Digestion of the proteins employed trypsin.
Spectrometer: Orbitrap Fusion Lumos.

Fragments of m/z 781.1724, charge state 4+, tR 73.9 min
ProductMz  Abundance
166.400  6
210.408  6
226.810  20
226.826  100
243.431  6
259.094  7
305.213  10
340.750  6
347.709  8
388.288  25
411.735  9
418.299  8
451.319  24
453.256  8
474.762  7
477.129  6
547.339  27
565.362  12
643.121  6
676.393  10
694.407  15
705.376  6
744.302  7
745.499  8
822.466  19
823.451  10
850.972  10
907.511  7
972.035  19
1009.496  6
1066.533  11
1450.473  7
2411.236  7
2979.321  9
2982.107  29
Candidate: [+304.2071]-LEFQTSEEK[+304.2071]LEIGGEET[+27.9949]NK[+304.2071] (prob. 85%)
Mods: a TMTpro tag on the N-terminus, a TMTpro tag on K9, formylation on T17 and a TMTpro tag on K19; Intensity explained: 41%; Cleavages seen: 12 of 18; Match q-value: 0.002; Precursor neutral mass: 3120.660 Da; Order not fixed by the main ion series: T5-K9, G13-E15
Peak annotations: 451.319 y1 | 565.362 y2 | 347.709 y3^2 | 823.451 y4 | 1066.533 y7 | 418.299 b1 | 547.339 b2 | 694.407 b3 | 822.466 b4 | 850.972 b9^2 | 907.511 b10^2 | 972.035 b11^2 | 676.393 b3-H2O | 2411.236 b16-NH3 | 305.213 cleaved tag